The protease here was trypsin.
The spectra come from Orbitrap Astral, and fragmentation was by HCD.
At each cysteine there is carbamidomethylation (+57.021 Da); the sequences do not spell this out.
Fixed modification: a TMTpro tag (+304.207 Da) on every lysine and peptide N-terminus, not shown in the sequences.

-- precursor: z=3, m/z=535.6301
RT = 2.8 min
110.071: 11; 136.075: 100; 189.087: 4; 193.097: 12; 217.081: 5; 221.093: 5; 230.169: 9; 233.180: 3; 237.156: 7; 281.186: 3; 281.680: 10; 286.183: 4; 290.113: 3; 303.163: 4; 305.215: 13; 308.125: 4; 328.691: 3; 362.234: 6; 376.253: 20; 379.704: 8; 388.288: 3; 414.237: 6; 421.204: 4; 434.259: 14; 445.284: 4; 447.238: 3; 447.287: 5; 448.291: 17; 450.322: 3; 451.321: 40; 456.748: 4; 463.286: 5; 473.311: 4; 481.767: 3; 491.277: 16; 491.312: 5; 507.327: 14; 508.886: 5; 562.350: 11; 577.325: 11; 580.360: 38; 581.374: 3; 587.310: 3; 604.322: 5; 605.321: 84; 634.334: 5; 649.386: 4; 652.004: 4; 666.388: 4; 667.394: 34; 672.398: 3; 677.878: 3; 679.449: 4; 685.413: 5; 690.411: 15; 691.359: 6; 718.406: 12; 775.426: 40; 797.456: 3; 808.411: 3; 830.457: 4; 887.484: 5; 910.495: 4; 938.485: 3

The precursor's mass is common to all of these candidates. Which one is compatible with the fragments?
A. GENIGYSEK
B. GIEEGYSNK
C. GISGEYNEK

Candidate A.

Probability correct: 0.99
Marked peaks:
* 451.321 = y1
* 580.360 = y2
* 667.394 = y3
* 830.457 = y4
* 887.484 = y5
* 362.234 = b1
* 491.277 = b2
* 605.321 = b3
* 718.406 = b4
* 775.426 = b5
* 938.485 = b6
* 562.350 = y2-H2O
* 281.680 = y2-H2O++
* 649.386 = y3-H2O
* 587.310 = b3-H2O
* 463.286 = a2
* 577.325 = a3
* 690.411 = a4
* 910.495 = a6
* 189.087 = internal-SE-CO
* 193.097 = internal-GY-CO
* 217.081 = internal-SE
* 221.093 = internal-GY
* 290.113 = internal-GYS-H2O
* 308.125 = internal-GYS
* 421.204 = internal-IGYS
* 136.075 = immonium Y
* 305.215 = cleaved tag